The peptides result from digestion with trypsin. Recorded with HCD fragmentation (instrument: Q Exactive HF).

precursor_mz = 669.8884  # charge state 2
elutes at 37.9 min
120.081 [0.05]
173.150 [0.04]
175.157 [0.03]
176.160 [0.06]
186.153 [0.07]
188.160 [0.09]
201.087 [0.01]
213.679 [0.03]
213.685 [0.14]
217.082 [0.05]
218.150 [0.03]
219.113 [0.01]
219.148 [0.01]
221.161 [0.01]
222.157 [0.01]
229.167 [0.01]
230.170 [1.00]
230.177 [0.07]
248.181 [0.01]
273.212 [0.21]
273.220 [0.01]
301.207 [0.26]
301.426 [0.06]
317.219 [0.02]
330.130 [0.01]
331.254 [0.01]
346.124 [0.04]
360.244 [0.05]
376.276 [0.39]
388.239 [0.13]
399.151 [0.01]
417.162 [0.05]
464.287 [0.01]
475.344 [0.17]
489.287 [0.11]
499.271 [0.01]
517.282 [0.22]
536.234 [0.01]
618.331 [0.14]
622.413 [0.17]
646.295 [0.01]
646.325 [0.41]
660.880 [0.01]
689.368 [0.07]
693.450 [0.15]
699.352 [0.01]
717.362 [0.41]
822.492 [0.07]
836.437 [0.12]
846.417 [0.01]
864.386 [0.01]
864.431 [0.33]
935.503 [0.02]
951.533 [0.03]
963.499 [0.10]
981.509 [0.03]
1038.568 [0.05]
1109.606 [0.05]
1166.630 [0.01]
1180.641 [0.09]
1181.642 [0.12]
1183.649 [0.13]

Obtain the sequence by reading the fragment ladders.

Converting the precursor at m/z 669.8884 (2+) to neutral mass gives 1337.762 Da.

We read the y series from the C-terminus, starting from water plus a proton (19.018):
y1 376.276: +357.258 = K(+229.16)
y2 475.344: +99.068 = V
y3 622.413: +147.069 = F
y4 693.450: +71.037 = A
y5 822.492: +129.042 = E
y6 951.533: +129.041 = E
y7 1038.568: +87.035 = S
What is left from the last y ion to MH+: 300.20 = A with the terminal +229.16

b ions, from the N-terminus, starting at a proton (1.007):
b1 301.207: +300.200 = A with the terminal +229.16
b2 388.239: +87.032 = S
b3 517.282: +129.043 = E
b4 646.325: +129.043 = E
b5 717.362: +71.037 = A
b6 864.431: +147.069 = F
b7 963.499: +99.068 = V
(MH+ - H2O) less the final b ion: 357.26 = K(+229.16)

Peptide match (tmt)-ASEEAFVK(tmt); calc. mass 1337.760 Da.

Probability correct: 0.99
Marked peaks: [(376.276, "y1"), (475.344, "y2"), (622.413, "y3"), (693.450, "y4"), (822.492, "y5"), (951.533, "y6"), (1038.568, "y7"), (301.207, "b1"), (388.239, "b2"), (517.282, "b3"), (646.325, "b4"), (717.362, "b5"), (864.431, "b6"), (963.499, "b7"), (499.271, "b3-H2O"), (699.352, "b5-H2O"), (846.417, "b6-H2O"), (273.212, "a1"), (360.244, "a2"), (489.287, "a3"), (618.331, "a4"), (689.368, "a5"), (836.437, "a6"), (935.503, "a7"), (660.880, "prec-H2O 2+"), (201.087, "int. EA"), (217.082, "int. SE"), (219.113, "int. AF"), (330.130, "int. EEA"), (346.124, "int. SEE"), (417.162, "int. SEEA"), (120.081, "F immonium"), (230.170, "intact tag")]